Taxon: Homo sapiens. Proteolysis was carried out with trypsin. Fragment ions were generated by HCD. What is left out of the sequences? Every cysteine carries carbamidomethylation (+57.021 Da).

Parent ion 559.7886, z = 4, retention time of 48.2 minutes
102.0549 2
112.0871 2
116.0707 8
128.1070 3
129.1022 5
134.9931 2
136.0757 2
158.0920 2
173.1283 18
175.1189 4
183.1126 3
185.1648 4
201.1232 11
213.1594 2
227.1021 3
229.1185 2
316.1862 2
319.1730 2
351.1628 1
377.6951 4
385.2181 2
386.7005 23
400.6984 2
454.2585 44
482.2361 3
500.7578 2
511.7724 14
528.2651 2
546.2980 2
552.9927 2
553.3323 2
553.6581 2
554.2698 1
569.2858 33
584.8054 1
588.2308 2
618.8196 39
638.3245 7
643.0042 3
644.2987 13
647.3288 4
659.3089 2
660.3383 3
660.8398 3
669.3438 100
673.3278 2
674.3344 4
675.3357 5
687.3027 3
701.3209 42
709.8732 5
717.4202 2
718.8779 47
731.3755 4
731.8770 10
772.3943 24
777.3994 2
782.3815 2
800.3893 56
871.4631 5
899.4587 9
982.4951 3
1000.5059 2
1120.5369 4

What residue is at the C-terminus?
R (arginine).

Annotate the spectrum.
175.1189 y1 +R, 319.1730 y3 +SG, 482.2361 y4 +Y, 638.3245 y6 +GV, 454.2585 y8^2 +LR, 511.7724 y9^2 +D, 569.2858 y10^2 +D, 618.8196 y11^2 +V, 669.3438 y12^2 +T, 718.8779 y13^2 +V, 229.1185 b2 +LD, 385.2181 b3 +R, 644.2987 b6 +SGD, 701.3209 b7 +G, 351.1628 b7^2, 800.3893 b8 +V, 400.6984 b8^2, 899.4587 b9 +V, 1000.5059 b10 +T, 500.7578 b10^2, 158.0920 y1-NH3, 777.3994 y7-NH3, 1120.5369 y10-NH3, 660.3383 y12-H2O^2, 709.8732 y13-H2O^2, 782.3815 b8-H2O, 982.4951 b10-H2O, 201.1232 a2, 673.3278 a7, 772.3943 a8, 871.4631 a9, 112.0871 Imm-R-NH3, 136.0757 Imm-Y, 660.8398 y12-H2O^2 M+1

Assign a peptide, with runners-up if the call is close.
LDRSGDGVVTVDDLRGVYSGR, probability 99%

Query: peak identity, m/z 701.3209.
m/z 701.3209: b7, the first 7 residues (LDRSGDG), charge 1+.